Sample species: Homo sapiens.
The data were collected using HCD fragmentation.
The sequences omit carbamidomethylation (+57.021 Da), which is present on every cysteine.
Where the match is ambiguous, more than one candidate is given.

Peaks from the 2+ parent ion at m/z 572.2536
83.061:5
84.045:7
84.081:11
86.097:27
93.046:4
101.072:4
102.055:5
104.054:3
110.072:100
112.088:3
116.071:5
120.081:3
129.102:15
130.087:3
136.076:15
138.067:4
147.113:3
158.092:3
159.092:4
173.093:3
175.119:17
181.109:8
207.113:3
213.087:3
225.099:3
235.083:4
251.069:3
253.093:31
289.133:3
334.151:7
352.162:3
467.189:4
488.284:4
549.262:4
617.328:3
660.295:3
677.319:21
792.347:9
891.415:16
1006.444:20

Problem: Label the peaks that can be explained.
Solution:
175.12  y1 +R
549.26  y4 +GWM
677.32  y5 +Q
792.35  y6 +D
891.42  y7 +V
1006.44  y8 +D
253.09  b2 +HD
352.16  b3 +V
467.19  b4 +D
158.09  y1-NH3
289.13  y2-NH3
660.30  y5-NH3
235.08  b2-H2O
334.15  b3-H2O
225.10  a2
84.05  immonium Q-NH3
101.07  immonium Q
104.05  immonium M
110.07  immonium H
112.09  immonium R-NH3
159.09  immonium W

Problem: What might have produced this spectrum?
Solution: {"HDVDQGWMR": 0.99}